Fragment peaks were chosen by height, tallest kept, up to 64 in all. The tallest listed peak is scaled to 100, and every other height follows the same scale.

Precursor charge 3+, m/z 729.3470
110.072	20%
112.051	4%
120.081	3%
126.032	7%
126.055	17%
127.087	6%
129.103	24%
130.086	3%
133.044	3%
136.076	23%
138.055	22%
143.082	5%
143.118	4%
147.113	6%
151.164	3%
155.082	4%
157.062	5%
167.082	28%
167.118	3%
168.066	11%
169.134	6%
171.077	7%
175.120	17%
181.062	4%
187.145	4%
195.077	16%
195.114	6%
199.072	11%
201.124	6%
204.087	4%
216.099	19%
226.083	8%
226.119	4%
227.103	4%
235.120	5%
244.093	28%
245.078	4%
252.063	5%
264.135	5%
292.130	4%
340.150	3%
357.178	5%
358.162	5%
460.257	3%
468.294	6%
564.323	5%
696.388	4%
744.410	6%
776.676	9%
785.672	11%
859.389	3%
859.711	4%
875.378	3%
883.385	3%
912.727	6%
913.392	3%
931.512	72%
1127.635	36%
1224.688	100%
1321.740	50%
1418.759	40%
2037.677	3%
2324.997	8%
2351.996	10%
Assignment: NELDEPS(+79.97)PPPVPHQTPVPR 99%
Mods: phosphorylation on S7
Molecular formula: C93H145N26O33P
Calculated monoisotopic mass: 2185.0205 Da
Bond coverage: 8 of 18
Marked peaks:
110.072	20% Imm-H
112.051	4% ?
120.081	3% ?
126.032	7% ?
126.055	17% ?
127.087	6% ?
129.103	24% ?
130.086	3% ?
133.044	3% ?
136.076	23% ?
138.055	22% ?
143.082	5% ?
143.118	4% ?
147.113	6% ?
151.164	3% ?
155.082	4% ?
157.062	5% ?
167.082	28% ?
167.118	3% int PP-CO
168.066	11% ?
169.134	6% ?
171.077	7% ?
175.120	17% y1
181.062	4% ?
187.145	4% ?
195.077	16% ?
195.114	6% int PP
199.072	11% ?
201.124	6% ?
204.087	4% ?
216.099	19% a2
226.083	8% b2-H2O
226.119	4% ?
227.103	4% int EP
235.120	5% int PH
244.093	28% b2
245.078	4% int DE
252.063	5% ?
264.135	5% ?
292.130	4% ?
340.150	3% b3-NH3
357.178	5% b3
358.162	5% int ELD
460.257	3% ?
468.294	6% y4
564.323	5% y10²⁺
696.388	4% ?
744.410	6% y14-H3PO4²⁺
776.676	9% ?
785.672	11% ?
859.389	3% ?
859.711	4% ?
875.378	3% ?
883.385	3% ?
912.727	6% ?
913.392	3% ?
931.512	72% y8
1127.635	36% y10
1224.688	100% y11
1321.740	50% y12
1418.759	40% ?
2037.677	3% ?
2324.997	8% ?
2351.996	10% ?

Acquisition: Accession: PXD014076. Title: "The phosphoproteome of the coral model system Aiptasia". The material is from Exaiptasia diaphana. Urea lysis, FASP trypsin/Lys-C digestion, high pH reversed-phase fractionation, TiO2 phosphopeptide enrichment, nanoLC on C18 with Q Exactive HF (DDA) or Orbitrap Fusion Lumos (DIA). The sample: material: whole anemones; extract: TiO2 phosphopeptide enrichment after high pH fractionation. Proteins were cut into peptides with trypsin. The software merged each recognised isotope cluster into one peak at charge 1.